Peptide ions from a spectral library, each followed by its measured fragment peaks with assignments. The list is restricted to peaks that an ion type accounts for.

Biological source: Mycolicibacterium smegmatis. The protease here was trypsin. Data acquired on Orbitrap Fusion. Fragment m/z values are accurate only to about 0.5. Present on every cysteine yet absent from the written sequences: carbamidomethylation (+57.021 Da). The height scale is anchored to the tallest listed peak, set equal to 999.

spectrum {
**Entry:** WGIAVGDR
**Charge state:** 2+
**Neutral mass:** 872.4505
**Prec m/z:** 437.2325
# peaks
158.1 : 237 <y1-NH3>
175.1 : 999 <y1>
226.1 : 69 <b2-H2O>
244.1 : 452 <b2>
330.2 : 171 <y3-NH3>
347.2 : 275 <y3>
357.2 : 118 <b3>
411.2 : 77 <b4-NH3>
446.2 : 285 <y4>
500.2 : 73 <y5-NH3>
517.3 : 853 <y5>
518.3 : 185 <y5 iso1>
630.4 : 345 <y6>
631.4 : 91 <y6 iso1>
687.4 : 880 <y7>
688.4 : 230 <y7 iso1>
}
ID confidence: 0.99